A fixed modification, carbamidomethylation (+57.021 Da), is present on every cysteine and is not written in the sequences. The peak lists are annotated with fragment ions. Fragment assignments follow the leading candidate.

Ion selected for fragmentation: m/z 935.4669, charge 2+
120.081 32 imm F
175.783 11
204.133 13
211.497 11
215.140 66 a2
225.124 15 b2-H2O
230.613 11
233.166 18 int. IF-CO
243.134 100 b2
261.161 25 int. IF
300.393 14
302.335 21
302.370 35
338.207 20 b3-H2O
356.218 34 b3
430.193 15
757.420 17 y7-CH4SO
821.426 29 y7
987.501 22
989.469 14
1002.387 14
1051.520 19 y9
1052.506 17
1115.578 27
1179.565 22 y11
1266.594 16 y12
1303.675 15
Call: EIIFTSGATESNNM[Oxidation]VLK
Estimated confidence: 90%
Mods: oxidation on M14; Chemical formula: C80H132N20O29S; Error: +0.1 ppm; Source protein: Cysteine desulfurase, mitochondrial (NFS1, P25374); Protein positions: 161-177; Species: Saccharomyces cerevisiae

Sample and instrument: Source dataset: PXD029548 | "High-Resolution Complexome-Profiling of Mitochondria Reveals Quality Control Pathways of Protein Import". Organism: Saccharomyces cerevisiae. The sample: material: isolated mitochondria; extract: digitonin-solubilised protein complexes, blue native gel slice; fraction: gel slice 113. Proteins were subjected to digestion with trypsin. Instrument used: Orbitrap Exploris 480.